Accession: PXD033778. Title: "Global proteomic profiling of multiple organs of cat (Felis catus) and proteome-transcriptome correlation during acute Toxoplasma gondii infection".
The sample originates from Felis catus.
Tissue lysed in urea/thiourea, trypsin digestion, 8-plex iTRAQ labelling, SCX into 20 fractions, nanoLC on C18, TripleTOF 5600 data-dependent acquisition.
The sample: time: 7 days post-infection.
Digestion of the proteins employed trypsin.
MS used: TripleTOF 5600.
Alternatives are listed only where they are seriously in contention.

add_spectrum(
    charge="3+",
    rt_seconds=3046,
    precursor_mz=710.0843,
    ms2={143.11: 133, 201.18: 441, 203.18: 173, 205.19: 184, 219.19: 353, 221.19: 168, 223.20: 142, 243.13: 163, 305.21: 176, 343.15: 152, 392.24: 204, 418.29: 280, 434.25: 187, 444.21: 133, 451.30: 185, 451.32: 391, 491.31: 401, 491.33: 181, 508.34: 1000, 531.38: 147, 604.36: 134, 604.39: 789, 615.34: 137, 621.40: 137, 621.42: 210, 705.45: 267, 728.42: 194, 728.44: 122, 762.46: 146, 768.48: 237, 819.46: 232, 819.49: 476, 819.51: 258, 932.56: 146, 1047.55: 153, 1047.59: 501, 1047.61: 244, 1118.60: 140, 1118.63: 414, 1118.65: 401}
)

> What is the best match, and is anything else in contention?
[iTRAQ8plex]-SVLTGGLDALEFIGK[iTRAQ8plex]
Certainty: near certain

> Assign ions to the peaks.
[(508.34, "y2"), (604.39, "b3"), (1047.59, "b8"), (819.49, "b6"), (1118.63, "b9"), (491.31, "b2"), (451.32, "y1"), (705.45, "b4"), (768.48, "y4"), (819.46, "y13^2"), (621.42, "y3"), (392.24, "b1"), (243.13, "LE internal"), (932.56, "b7"), (762.46, "b5")]

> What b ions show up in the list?
b1, b2, b3, b4, b5, b6, b7, b8 and b9.